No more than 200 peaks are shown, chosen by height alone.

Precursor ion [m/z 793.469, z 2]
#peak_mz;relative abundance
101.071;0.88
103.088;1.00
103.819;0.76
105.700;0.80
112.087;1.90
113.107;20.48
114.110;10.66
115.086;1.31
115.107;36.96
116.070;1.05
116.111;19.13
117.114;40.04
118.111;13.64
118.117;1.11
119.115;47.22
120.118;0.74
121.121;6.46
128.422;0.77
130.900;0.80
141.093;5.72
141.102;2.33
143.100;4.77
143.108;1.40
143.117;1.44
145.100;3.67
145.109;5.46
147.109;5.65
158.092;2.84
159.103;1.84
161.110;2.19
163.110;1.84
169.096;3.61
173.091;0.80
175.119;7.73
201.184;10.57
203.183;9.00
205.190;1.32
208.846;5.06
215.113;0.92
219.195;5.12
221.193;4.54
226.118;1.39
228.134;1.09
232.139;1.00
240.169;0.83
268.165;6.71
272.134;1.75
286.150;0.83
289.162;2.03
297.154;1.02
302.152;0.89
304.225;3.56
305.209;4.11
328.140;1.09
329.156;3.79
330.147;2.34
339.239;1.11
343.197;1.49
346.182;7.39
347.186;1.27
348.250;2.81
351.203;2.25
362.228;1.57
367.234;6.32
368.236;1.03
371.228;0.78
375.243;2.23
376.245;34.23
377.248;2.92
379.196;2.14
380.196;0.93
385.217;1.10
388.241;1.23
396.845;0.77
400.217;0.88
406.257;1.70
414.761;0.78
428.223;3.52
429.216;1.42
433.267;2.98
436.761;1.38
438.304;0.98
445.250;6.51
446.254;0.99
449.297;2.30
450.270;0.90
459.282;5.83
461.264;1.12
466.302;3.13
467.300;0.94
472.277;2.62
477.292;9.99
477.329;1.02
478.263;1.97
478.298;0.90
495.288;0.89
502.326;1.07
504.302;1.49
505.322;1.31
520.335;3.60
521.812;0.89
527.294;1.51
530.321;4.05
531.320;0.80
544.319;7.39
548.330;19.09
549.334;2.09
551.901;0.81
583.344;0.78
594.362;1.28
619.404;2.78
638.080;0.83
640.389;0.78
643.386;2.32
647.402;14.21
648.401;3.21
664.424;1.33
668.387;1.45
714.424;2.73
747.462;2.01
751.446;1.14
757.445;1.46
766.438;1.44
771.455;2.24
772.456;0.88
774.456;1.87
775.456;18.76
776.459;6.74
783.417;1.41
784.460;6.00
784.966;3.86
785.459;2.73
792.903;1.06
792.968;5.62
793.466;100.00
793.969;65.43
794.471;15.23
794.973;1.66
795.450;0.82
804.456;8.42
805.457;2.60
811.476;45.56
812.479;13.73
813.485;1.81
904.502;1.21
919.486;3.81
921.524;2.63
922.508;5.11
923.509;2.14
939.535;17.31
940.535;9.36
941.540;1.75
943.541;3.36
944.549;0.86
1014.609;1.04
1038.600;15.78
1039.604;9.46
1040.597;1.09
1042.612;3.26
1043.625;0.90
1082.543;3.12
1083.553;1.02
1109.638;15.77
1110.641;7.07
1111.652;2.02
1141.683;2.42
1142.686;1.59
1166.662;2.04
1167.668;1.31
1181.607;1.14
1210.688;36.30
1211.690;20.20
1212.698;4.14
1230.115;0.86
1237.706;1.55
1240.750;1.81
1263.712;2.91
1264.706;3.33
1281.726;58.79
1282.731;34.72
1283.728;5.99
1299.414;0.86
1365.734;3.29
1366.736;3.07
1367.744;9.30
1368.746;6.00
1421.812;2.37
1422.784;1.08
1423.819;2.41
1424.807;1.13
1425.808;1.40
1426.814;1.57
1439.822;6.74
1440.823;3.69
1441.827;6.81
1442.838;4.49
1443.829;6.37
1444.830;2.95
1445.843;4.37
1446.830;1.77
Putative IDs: {"(itraq8)-ATAVQPAVVVGGGR": "99%"}
Chemical formula: C62[13C]7H120N21[15N]O20
Calculated monoisotopic mass: 1584.9254 Da
Explained intensity: 70%
Cleavage: one end was not made by the enzyme
Stretches of unproven order: none
What each peak is:
Imm-Q	101.071
Imm-R-NH3	112.087
reporter	113.107
reporter	114.110
reporter	115.107
reporter	116.111
reporter	117.114
reporter	118.111
reporter	118.117
reporter	119.115
reporter	120.118
reporter	121.121
internal PA-CO	141.102
y1-NH3	158.092
internal PA	169.096
internal TA	173.091
y1	175.119
y2-NH3	215.113
internal QP	226.118
internal VQ	228.134
y2	232.139
internal PAV	268.165
y3-NH3	272.134
y3	289.162
internal QPA	297.154
y4-NH3	329.156
y4	346.182
y4 isotope	347.186
a1	348.250
internal PAVV	367.234
internal PAVV isotope	368.236
b1	376.245
b1 isotope	377.248
internal TAVQ	400.217
y5-NH3	428.223
y5	445.250
y5 isotope	446.254
a2	449.297
b2-H2O	459.282
internal PAVVV	466.302
b2	477.292
b2 isotope	478.298
a3	520.335
y6-NH3	527.294
b3-H2O	530.321
b3-H2O isotope	531.320
y6	544.319
b3	548.330
b3 isotope	549.334
a4	619.404
y7	643.386
b4	647.402
b4 isotope	648.401
y8	714.424
a5	747.462
b5-H2O	757.445
b5	775.456
b5 isotope	776.459
parent-H2O(2+)	784.460
parent-H2O(2+) isotope	784.966
parent(2+)	793.466
parent(2+) isotope	793.969
parent(2+) 2nd isotope	794.471
parent(2+) 3rd isotope	794.973
y9	811.476
y9 isotope	812.479
y9 2nd isotope	813.485
y10-NH3	922.508
y10-NH3 isotope	923.509
y10	939.535
y10 isotope	940.535
y10 2nd isotope	941.540
b7	943.541
b7 isotope	944.549
y11	1038.600
y11 isotope	1039.604
b8	1042.612
y12	1109.638
y12 isotope	1110.641
y12 2nd isotope	1111.652
b9	1141.683
b9 isotope	1142.686
y13	1210.688
y13 isotope	1211.690
y13 2nd isotope	1212.698
b10	1240.750

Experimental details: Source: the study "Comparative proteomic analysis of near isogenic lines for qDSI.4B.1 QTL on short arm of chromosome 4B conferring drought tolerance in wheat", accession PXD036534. The specimen is from Triticum aestivum. Conditions of this sample: strain: near-isogenic line pair qDSI.4B.1-8; material: flag leaf; time: 7 days after anthesis; fraction: 8. Proteins were digested with trypsin. Which instrument? Q Exactive HF.